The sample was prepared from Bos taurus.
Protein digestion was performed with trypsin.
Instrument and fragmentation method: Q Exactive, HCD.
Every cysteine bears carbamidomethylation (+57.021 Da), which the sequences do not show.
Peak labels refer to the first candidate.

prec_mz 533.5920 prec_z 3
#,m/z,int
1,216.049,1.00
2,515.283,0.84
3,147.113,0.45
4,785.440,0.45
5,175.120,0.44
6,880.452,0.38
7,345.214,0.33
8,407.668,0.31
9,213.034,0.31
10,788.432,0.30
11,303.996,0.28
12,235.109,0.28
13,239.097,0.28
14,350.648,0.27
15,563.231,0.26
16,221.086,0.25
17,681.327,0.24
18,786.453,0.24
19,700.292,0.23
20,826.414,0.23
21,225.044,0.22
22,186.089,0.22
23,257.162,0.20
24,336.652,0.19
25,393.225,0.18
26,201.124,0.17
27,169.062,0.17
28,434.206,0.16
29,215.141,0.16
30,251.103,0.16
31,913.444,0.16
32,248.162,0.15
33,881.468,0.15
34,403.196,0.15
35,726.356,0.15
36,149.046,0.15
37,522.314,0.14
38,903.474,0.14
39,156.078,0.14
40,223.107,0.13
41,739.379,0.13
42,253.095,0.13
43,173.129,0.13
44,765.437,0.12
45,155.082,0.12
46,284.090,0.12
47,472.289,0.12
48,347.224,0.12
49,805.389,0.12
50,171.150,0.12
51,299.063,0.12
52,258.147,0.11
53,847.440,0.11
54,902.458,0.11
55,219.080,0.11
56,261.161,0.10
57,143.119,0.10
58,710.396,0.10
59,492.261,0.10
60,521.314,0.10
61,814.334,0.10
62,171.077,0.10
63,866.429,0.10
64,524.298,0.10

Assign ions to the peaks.
147.113,y1 +K
248.162,y2 +T
345.214,y3 +P
785.440,y7
393.225,y7²⁺
253.095,b2 +HN(+0.98)
563.231,b4 +FY
700.292,b5 +H
350.648,b5²⁺
814.334,b6 +N
407.668,b6²⁺
881.468,y8-H2O

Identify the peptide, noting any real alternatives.
1) HN(+0.98)FYHNPELTPTK (very strong)